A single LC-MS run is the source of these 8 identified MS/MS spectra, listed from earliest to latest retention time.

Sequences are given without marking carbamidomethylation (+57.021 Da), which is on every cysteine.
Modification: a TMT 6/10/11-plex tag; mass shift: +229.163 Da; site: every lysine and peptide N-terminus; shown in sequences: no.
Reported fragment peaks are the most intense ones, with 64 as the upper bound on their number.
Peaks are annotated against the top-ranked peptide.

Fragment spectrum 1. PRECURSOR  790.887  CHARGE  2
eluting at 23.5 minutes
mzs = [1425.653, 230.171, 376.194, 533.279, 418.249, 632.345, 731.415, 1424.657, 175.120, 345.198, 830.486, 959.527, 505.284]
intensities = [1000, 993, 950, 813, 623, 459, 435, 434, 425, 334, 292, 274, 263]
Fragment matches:
* 175.120 = y1
* 230.171 = cleaved tag
* 345.198 = b1
* 376.194 = y3
* 418.249 = a2
* 505.284 = a3
* 533.279 = b3
* 632.345 = b4
* 731.415 = b5
* 830.486 = b6
* 959.527 = b7
ID: DTSVVVEMDNSR
Match probability: 99%

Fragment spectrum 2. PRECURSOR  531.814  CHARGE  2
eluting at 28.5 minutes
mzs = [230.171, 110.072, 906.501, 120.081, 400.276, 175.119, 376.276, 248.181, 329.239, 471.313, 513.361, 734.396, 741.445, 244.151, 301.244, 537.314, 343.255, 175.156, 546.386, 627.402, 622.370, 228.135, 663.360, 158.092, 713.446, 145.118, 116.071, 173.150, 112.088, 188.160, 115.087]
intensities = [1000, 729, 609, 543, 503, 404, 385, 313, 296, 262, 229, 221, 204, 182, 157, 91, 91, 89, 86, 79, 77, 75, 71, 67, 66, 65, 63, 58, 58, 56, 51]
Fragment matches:
* 112.088 = immonium R-NH3
* 120.081 = immonium F
* 158.092 = y1-NH3
* 175.119 = y1
* 230.171 = cleaved tag
* 301.244 = a1
* 329.239 = b1
* 400.276 = b2
* 513.361 = b3
* 627.402 = b4
* 663.360 = y5
* 734.396 = y6
* 741.445 = b5
ID: VALNNFR
Match probability: 99%

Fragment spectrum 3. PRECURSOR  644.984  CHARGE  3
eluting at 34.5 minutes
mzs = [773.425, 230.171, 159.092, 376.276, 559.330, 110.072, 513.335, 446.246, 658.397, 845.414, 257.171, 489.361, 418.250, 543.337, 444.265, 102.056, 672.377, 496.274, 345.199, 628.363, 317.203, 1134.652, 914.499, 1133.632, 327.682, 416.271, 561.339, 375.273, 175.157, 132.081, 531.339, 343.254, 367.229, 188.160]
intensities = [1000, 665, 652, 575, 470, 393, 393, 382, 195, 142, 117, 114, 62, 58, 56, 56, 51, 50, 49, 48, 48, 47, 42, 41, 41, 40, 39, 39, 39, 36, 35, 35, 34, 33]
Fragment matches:
* 102.056 = immonium E
* 110.072 = immonium H
* 159.092 = immonium W
* 230.171 = cleaved tag
* 257.171 = y2²⁺
* 317.203 = b1
* 376.276 = y1
* 418.250 = a2
* 446.246 = b2
* 513.335 = y2
* 531.339 = a3
* 559.330 = b3
* 628.363 = y3
* 658.397 = b4
* 773.425 = b5
* 845.414 = y5
ID: SELVDWEGCDHK
Match probability: 99%

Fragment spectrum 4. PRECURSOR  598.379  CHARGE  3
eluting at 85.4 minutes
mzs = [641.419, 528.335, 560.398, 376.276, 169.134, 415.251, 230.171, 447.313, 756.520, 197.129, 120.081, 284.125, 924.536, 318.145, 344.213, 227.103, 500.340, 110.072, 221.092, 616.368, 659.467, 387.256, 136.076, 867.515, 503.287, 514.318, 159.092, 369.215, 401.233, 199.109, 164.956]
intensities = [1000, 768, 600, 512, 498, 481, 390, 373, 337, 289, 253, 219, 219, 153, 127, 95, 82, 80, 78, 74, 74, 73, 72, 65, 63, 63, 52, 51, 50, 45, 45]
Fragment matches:
* 169.134 = internal PV-CO
* 197.129 = internal PV
* 199.109 = internal PE-CO
* 227.103 = internal PE
* 230.171 = cleaved tag
* 284.125 = internal PEG
* 344.213 = b1
* 376.276 = y1
* 387.256 = a2
* 415.251 = b2
* 447.313 = y2
* 500.340 = a3
* 528.335 = b3
* 560.398 = y3
* 641.419 = b4
* 659.467 = y4
* 756.520 = y5
* 867.515 = b6
* 924.536 = b7
ID: NALLPEGIPVLAK
Match probability: 99%

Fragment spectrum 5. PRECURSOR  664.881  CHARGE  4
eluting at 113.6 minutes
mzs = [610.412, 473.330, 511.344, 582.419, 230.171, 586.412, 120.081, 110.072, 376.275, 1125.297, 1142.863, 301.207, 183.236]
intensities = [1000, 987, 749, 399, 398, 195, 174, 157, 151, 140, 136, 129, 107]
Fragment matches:
* 110.072 = immonium H
* 120.081 = immonium F
* 230.171 = cleaved tag
* 301.207 = b1
* 376.275 = y1
* 473.330 = y2
* 511.344 = b3
* 582.419 = a4
* 586.412 = y3
* 610.412 = b4
ID: APIVISDAGIFNTYEHLLPK
Match probability: 90%

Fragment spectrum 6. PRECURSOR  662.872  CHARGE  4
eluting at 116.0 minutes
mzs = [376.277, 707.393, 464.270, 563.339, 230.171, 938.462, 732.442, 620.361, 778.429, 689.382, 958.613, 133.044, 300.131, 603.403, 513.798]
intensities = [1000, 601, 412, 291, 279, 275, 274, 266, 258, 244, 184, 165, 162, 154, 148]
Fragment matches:
* 133.044 = immonium C(cam)
* 230.171 = cleaved tag
* 300.131 = internal GGGQ
* 376.277 = y1
* 464.270 = b2
* 563.339 = b3
* 603.403 = y3
* 620.361 = b4
* 689.382 = b5-H2O
* 707.393 = b5
* 732.442 = y4
* 778.429 = b6
* 938.462 = b7
* 958.613 = y6
ID: YAVGSACIGGGQGIAVILENIK
Match probability: 90%

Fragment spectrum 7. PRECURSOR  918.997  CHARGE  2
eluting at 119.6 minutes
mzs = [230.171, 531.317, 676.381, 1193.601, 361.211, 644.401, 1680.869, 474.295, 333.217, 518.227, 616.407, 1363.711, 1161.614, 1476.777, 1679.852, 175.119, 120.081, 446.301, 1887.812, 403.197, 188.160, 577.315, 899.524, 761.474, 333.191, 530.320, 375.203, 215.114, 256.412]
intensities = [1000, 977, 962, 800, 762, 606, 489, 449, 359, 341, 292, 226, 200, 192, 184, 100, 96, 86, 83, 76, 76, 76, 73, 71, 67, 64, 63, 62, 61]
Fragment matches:
* 120.081 = immonium F
* 175.119 = y1
* 215.114 = y2-NH3
* 230.171 = cleaved tag
* 333.191 = y3
* 333.217 = a1
* 361.211 = b1
* 403.197 = internal PSAF
* 446.301 = a2
* 474.295 = b2
* 518.227 = internal PSAFD
* 531.317 = b3
* 577.315 = y5
* 616.407 = a4
* 644.401 = b4
* 676.381 = y6
* 899.524 = b7
* 1161.614 = b9
* 1193.601 = y11
* 1363.711 = y13
* 1476.777 = y14
ID: MLGLPSAFDVMLTGR
Match probability: 99%

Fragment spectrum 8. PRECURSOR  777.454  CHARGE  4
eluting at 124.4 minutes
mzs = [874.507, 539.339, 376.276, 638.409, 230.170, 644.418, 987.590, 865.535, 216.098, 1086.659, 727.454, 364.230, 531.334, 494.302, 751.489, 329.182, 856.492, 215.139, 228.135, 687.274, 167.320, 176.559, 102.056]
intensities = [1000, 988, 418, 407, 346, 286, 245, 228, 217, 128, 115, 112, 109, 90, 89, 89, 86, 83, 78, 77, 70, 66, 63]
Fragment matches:
* 102.056 = immonium E
* 215.139 = internal IT
* 216.098 = internal NT
* 228.135 = internal LGG
* 230.170 = cleaved tag
* 329.182 = internal NTL
* 376.276 = y1
* 531.334 = b3
* 539.339 = y2
* 638.409 = y3
* 644.418 = b4
* 727.454 = b5-H2O
* 751.489 = y4
* 856.492 = b6-H2O
* 865.535 = y6
* 874.507 = b6
* 987.590 = b7
* 1086.659 = b8
ID: ITSITELVDANTLVNTLTLGGLVYK
Match probability: 90%

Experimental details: The sample was obtained from Danio rerio. Experimental condition: material: liver; time: 21 days exposure. Proteins were subjected to digestion with trypsin. Note that the instrument was Q Exactive.